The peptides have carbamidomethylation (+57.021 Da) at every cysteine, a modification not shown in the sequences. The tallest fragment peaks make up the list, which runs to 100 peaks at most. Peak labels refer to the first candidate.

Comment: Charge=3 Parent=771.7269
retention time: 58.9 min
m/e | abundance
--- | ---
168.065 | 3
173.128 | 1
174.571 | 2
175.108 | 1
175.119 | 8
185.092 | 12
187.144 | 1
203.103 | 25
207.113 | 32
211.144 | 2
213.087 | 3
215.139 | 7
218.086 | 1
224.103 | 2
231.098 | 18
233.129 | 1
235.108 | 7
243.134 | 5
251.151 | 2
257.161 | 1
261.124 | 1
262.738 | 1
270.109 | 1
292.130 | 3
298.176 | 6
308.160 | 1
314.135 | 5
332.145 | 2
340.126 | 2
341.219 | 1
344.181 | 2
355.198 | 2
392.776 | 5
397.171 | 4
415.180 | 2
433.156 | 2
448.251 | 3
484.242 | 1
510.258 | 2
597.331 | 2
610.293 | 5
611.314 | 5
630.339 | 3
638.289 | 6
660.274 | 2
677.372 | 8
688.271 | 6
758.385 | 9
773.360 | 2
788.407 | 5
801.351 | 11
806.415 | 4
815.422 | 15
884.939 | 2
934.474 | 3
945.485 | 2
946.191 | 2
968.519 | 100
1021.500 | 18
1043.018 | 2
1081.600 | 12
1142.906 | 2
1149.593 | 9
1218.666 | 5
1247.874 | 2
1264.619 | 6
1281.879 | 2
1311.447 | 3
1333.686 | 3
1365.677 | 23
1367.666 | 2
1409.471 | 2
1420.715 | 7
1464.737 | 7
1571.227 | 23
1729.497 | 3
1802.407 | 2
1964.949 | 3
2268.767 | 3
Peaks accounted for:
ion	m/z
y1 +R	175.12
y6	677.37
y7 +E	806.42
y8 +Q	934.47
y9 +S	1021.50
y10 +K	1149.59
y11 +D	1264.62
y12 +T	1365.68
y13 +V	1464.74
b2 +SF	235.11
b3 +G	292.13
y2-NH3	257.16
y7-H2O	788.41
a2	207.11
internal-TLE	344.18
Best candidate: SFGTTLEIVTDKSQEGAQFVR
Certainty: very high, 99%
Modifications: none
Bonds covered: 11 of 20
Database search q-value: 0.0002
Species: Schistosoma mansoni

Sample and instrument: The biological material was derived from Schistosoma mansoni. Sample conditions: material: esophageal fragment; time: adult, 45 days after mouse infection. Protein digestion was performed with trypsin.